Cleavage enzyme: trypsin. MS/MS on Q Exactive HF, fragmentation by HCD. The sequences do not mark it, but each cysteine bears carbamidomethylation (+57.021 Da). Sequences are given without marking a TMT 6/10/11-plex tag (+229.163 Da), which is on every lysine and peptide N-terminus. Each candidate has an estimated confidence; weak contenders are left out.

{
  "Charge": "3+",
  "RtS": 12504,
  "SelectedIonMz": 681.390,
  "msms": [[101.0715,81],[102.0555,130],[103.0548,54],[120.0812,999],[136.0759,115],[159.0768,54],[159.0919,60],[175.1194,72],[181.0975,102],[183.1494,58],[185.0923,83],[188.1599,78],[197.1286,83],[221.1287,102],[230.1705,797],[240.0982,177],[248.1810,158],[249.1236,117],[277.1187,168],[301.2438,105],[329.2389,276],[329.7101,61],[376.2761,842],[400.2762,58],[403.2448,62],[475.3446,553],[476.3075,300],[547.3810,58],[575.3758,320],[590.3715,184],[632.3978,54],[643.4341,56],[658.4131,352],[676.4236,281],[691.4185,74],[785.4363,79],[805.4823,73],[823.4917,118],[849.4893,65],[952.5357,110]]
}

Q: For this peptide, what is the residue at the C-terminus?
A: Lysine (K)

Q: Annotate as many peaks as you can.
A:
101.0715 → Imm-Q
102.0555 → Imm-E
120.0812 → Imm-F
159.0768 → internal-GT
221.1287 → internal-TF-CO
230.1705 → whole tag
249.1236 → internal-TF
277.1187 → internal-FE
301.2438 → a1
329.2389 → b1
376.2761 → y1
475.3446 → y2
476.3075 → b2
547.3810 → a3
575.3758 → b3
590.3715 → y3
658.4131 → b4-H2O
676.4236 → b4
691.4185 → y4
805.4823 → b5-H2O
823.4917 → b5
849.4893 → y6
952.5357 → b6

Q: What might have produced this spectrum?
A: VFVTFEQLGTTDVK
Confidence in the match: confident, 99%

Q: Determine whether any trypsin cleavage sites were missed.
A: Missed sites: 0.

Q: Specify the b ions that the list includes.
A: b1, b2, b3, b4, b5 and b6.